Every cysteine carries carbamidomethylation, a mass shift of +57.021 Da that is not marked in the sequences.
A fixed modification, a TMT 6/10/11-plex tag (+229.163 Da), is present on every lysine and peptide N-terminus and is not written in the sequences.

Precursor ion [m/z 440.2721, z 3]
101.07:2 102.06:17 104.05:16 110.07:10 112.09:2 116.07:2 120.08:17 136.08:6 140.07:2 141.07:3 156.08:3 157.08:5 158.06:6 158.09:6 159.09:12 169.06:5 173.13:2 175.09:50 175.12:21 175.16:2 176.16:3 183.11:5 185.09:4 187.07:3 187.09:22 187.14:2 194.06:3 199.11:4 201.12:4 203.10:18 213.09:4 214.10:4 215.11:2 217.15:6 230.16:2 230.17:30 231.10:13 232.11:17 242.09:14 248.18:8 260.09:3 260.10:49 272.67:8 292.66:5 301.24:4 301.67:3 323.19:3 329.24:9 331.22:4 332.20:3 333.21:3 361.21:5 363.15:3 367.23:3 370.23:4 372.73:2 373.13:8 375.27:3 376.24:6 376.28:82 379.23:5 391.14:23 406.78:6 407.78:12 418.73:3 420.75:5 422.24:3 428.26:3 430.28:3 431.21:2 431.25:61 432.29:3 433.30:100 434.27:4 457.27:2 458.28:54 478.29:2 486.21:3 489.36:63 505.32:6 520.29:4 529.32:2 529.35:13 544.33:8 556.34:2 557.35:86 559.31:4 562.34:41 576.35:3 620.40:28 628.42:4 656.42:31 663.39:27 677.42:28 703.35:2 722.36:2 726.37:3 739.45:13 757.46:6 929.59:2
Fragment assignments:
- 376.28: y1
- 433.30: y2
- 217.15: y2²⁺
- 562.34: y3
- 663.39: y4
- 332.20: y4²⁺
- 329.24: b1
- 458.28: b2
- 557.35: b3
- 656.42: b4
- 757.46: b5
- 544.33: y3-H2O
- 272.67: y3-H2O²⁺
- 323.19: y4-H2O²⁺
- 372.73: y5-H2O²⁺
- 739.45: b5-H2O
- 301.24: a1
- 430.28: a2
- 529.35: a3
- 628.42: a4
- 434.27: precursor-H2O³⁺
- 169.06: int(EG-H2O)
- 173.13: int(VT-CO)
- 183.11: int(VT-H2O)
- 187.07: int(EG)
- 201.12: int(VT)
- 203.10: int(TE-CO)
- 213.09: int(TE-H2O)
- 231.10: int(TE)
- 102.06: immonium E
- 230.17: intact tag
Matches: {"VEVVTEGK": "99%"}
Modifications: only the fixed ones | Formula: C53[13C]8H105N11[15N]2O18 | Intensity explained: 49% | Stretches of unproven order: none

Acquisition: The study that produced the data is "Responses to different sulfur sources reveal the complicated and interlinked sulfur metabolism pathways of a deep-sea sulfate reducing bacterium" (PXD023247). In terms of species, the sample is from Oceanidesulfovibrio marinus. A sulfate-reducing bacterium isolated from deep-sea cold seep sediment was grown in sulfate-reducing medium with different added sulfur sources (sulfate, thiosulfate, sulfite, sulfide) or incubated in situ at a cold seep versus the laboratory, and its proteome was compared by TMT-labelled quantitative proteomics. The runs are high-pH reverse-phase fractions of a pooled TMT-labelled peptide mixture. Conditions of this sample: run type: fraction series; strain: CS1; material: cells. The peptides result from digestion with trypsin. Spectra were acquired by HCD fragmentation; the instrument was Q Exactive Plus.